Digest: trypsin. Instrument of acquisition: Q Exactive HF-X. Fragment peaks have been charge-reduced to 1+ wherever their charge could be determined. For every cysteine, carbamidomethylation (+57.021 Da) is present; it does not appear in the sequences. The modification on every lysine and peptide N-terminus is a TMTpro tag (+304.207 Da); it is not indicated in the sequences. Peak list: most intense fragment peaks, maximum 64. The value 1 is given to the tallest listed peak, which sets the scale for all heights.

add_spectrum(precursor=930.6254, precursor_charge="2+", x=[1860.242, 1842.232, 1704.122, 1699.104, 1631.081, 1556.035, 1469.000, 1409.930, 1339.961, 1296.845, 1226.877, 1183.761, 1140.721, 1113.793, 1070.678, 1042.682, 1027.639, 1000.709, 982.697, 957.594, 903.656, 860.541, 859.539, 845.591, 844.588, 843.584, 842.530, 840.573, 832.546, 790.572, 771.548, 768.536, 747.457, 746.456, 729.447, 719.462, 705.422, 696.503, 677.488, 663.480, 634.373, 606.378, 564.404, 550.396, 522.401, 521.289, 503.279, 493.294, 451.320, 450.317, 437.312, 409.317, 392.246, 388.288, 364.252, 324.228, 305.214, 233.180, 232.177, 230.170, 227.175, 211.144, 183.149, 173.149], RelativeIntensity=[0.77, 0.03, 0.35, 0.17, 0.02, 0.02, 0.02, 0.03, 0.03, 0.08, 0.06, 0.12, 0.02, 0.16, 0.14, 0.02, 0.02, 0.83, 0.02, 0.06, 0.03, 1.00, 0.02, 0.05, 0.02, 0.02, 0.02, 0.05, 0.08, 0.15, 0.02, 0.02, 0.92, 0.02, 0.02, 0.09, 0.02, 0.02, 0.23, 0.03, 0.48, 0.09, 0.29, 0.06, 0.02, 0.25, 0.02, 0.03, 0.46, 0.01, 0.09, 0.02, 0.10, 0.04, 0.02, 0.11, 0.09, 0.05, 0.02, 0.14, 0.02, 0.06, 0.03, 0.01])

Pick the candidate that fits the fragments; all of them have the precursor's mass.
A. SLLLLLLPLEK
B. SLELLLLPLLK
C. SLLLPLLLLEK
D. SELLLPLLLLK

D, which is SELLLPLLLLK. For the b and y ions, the match counts are 5 for A, 14 for B, 4 for C and 20 for D.

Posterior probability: 99%
Assignments: 451.320 is y1, 564.404 is y2, 677.488 is y3, 790.572 is y4, 903.656 is y5, 1000.709 is y6, 1113.793 is y7, 1226.877 is y8, 1339.961 is y9, 1469.000 is y10, 392.246 is b1, 521.289 is b2, 634.373 is b3, 747.457 is b4, 860.541 is b5, 957.594 is b6, 1070.678 is b7, 1183.761 is b8, 1296.845 is b9, 1409.930 is b10, 503.279 is b2-H2O, 729.447 is b4-H2O, 842.530 is b5-H2O, 364.252 is a1, 493.294 is a2, 606.378 is a3, 719.462 is a4, 832.546 is a5, 1042.682 is a7, 1860.242 is p, 183.149 is int(LP-CO), 211.144 is int(LP), 227.175 is int(LL), 324.228 is int(LLP), 437.312 is int(LLLP), 550.396 is int(PLLLL), 305.214 is tag ion